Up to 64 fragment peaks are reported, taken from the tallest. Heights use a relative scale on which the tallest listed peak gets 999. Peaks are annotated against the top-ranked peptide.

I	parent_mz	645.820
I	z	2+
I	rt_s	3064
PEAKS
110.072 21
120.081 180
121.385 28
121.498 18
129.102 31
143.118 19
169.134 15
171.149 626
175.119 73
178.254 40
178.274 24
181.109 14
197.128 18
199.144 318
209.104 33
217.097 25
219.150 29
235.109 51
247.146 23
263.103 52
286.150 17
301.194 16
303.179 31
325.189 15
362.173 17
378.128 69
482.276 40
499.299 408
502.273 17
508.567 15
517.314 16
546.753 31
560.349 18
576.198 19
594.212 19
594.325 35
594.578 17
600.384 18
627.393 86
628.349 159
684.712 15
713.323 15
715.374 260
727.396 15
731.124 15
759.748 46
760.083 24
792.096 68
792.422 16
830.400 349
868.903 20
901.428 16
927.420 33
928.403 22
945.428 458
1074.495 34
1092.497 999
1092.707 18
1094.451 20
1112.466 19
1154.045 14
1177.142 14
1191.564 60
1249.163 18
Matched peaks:
- 175.119: y1+ +R
- 303.179: y2+ +Q
- 499.299: y4+ +PV
- 715.374: y6+ +SE
- 830.400: y7+ +D
- 945.428: y8+ +D
- 1092.497: y9+ +F
- 546.753: y9++
- 1191.564: y10+ +V
- 199.144: b2+ +VV
- 286.150: y2-NH3+
- 482.276: y4-NH3+
- 927.420: y8-H2O+
- 928.403: y8-NH3+
- 1074.495: y9-H2O+
- 171.149: a2+
- 169.134: int PV-CO
- 197.128: int PV
- 219.150: int VF-CO
- 235.109: int FD-CO
- 247.146: int VF
- 263.103: int FD
- 325.189: int PVQ
- 362.173: int VFD
- 378.128: int FDD
- 120.081: Imm-F
Candidates, best first:
- VVFDDSEPVQR	99%
Mods: none; Calculated monoisotopic mass: 1289.6252 Da; Share of listed intensity explained: 80%; Backbone bonds with an ion: 8 of 10; Protein: Ras GTPase-activating protein-binding protein 2 (G3BP2, Q9UN86); Residues: 377-387; Taxon: Homo sapiens; Measured neutral mass: 1289.625 Da; Residues whose order the peaks leave open: S6-E7, P8-V9

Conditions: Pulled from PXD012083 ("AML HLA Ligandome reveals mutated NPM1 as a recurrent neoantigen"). Source organism: Homo sapiens. Sample details: clinical group: acute myeloid leukemia; extract: HLA-bound peptides (immunoprecipitation). Measurement was carried out with no protease digestion. Frag. method: HCD.